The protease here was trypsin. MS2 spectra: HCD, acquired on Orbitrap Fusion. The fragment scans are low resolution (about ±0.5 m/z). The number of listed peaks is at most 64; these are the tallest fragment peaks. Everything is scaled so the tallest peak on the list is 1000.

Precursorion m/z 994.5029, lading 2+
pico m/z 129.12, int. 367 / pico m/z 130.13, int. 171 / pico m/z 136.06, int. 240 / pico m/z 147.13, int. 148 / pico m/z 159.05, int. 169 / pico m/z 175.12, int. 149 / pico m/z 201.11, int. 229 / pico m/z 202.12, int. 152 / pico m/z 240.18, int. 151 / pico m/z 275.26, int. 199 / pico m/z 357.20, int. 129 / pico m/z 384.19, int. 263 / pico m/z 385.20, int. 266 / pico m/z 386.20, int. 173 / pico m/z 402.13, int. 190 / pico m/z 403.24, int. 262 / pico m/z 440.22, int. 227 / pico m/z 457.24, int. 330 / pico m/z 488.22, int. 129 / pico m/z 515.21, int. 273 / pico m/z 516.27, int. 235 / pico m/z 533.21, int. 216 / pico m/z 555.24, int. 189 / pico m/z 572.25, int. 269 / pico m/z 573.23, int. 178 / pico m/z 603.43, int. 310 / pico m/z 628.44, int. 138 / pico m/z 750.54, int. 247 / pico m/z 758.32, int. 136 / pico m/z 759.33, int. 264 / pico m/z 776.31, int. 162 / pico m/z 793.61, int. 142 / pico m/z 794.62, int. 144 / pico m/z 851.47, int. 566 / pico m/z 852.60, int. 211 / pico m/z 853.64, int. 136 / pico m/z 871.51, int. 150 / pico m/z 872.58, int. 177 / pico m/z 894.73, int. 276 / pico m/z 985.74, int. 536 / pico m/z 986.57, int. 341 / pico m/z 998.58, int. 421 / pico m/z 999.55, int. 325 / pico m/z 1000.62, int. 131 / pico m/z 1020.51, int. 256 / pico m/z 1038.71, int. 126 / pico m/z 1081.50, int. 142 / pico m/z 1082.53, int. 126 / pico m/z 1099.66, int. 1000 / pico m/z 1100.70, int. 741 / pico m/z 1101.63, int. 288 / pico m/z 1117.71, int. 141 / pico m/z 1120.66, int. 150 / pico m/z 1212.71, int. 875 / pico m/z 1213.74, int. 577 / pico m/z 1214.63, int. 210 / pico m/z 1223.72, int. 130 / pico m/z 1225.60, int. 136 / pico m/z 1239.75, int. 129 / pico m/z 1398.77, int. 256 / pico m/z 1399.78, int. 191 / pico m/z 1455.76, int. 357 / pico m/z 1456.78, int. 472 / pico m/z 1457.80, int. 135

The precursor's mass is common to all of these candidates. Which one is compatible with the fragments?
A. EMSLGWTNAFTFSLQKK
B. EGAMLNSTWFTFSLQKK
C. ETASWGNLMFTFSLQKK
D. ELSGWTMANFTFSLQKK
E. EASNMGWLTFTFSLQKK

E fits best.

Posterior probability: 99%
Matched peaks: 1099.66: y9; 1212.71: y10; 1100.70: y9 iso1; 1213.74: y10 iso1; 851.47: y7; 985.74: precursor-H2O^2; 998.58: y8; 129.12: y1-H2O; 1455.76: y12; 999.55: y8 iso1; 603.43: y5; 894.73: y15^2; 515.21: b5-H2O; 572.25: b6-H2O; 385.20: b4-NH3 or y3-H2O; 759.33: b7-NH3; 384.19: b4-H2O; 403.24: y3; 1398.77: y11; 750.54: y6; 201.11: b2; 533.21: b5; 852.60: y7 iso1; 275.26: y2; 1399.78: y11 iso1; 402.13: b4; 159.05: imm. W; 776.31: b7; 147.13: y1; 758.32: b7-H2O